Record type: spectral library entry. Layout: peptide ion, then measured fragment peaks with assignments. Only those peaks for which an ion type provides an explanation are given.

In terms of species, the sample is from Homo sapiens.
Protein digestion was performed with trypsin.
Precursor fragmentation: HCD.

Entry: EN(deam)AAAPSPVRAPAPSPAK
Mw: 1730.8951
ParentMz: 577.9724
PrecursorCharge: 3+
moz: [129.102, 130.086, 143.081, 147.113, 157.097, 169.097, 185.092, 201.123, 217.082, 227.066, 245.077, 298.103, 315.202, 316.113, 369.140, 387.150, 499.284, 537.315, 545.821, 589.338, 628.861, 637.864, 673.382, 708.899, 744.421, 1090.632]
h: [12, 6, 5, 15, 6, 5, 9, 14, 7, 9, 13, 27, 21, 12, 33, 5, 7, 5, 30, 13, 8, 100, 30, 13, 12, 8]
assignment: ["y1-H2O+", "y1-NH3+", "AA internal", "y1+", "PS-CO internal", "AP internal", "PS internal", "y2-NH3+", "a2+", "b2-H2O+", "b2+", "b3-H2O+", "y3+", "b3+", "b4-H2O+", "b4+", "y5+", "PSPVR internal", "y11++", "y12++", "y13-H2O++", "y13++", "y14++", "y15++", "y16++", "y11+"]
Probability correct: 0.95

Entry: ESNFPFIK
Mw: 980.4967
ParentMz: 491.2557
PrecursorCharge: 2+
moz: [102.055, 120.081, 129.102, 130.086, 147.113, 189.087, 199.071, 260.197, 313.114, 358.212, 407.265, 460.182, 504.317, 651.384, 748.399, 765.423, 852.458]
h: [12, 44, 32, 34, 48, 10, 17, 29, 41, 18, 18, 10, 100, 14, 5, 10, 6]
assignment: ["a1+", "imm(F)", "y1-H2O+", "y1-NH3+", "y1+", "a2+", "b2-H2O+", "y2+", "b3-H2O+", "PFI internal", "y3+", "b4-H2O+", "y4+", "y5+", "y6-NH3+", "y6+", "y7+"]
Probability correct: 0.99

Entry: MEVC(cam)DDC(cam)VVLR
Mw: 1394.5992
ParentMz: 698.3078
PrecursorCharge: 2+
moz: [102.055, 104.053, 133.043, 175.119, 233.096, 261.090, 288.202, 486.338, 761.398, 876.415, 1036.448, 1135.516]
h: [26, 63, 57, 72, 32, 89, 30, 26, 33, 56, 100, 62]
assignment: ["imm(E)", "imm(M)", "imm(C(cam))", "y1+", "a2+", "b2+", "y2+", "y4+", "y6+", "y7+", "y8+", "y9+"]
Probability correct: 0.99

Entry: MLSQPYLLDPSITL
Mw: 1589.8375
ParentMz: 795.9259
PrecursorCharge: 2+
moz: [104.053, 132.102, 136.076, 167.081, 185.092, 201.123, 215.139, 216.097, 217.137, 233.128, 233.149, 245.132, 261.123, 280.165, 282.108, 298.176, 300.118, 314.153, 332.163, 346.233, 374.207, 399.223, 413.203, 442.211, 460.221, 487.291, 512.305, 530.318, 602.318, 627.333, 645.346, 702.324, 720.337, 815.407, 833.422, 928.495, 946.505, 1061.531, 1227.607]
h: [4, 15, 5, 13, 15, 4, 22, 7, 33, 8, 100, 33, 20, 15, 26, 12, 11, 5, 6, 4, 26, 10, 8, 11, 7, 13, 4, 27, 52, 4, 5, 7, 6, 9, 14, 7, 15, 14, 12]
assignment: ["imm(M)", "y1+", "imm(Y)", "PS-H2O internal", "PS internal", "LS internal", "y2-H2O+", "SQ internal", "a2+", "PY-CO internal", "y2+", "b2+", "PY internal", "PSI-H2O internal", "DPS-H2O internal", "PSI internal", "DPS internal", "b3-H2O+", "b3+", "y3+", "PYL internal", "PSIT internal", "LDPS internal", "b4-H2O+", "b4+", "PYLL internal", "y5-H2O+", "y5+", "PYLLD internal", "y6-H2O+", "y6+", "b6-H2O+", "b6+", "b7-H2O+", "b7+", "b8-H2O+", "b8+", "b9+", "b11-H2O+"]
Probability correct: 0.99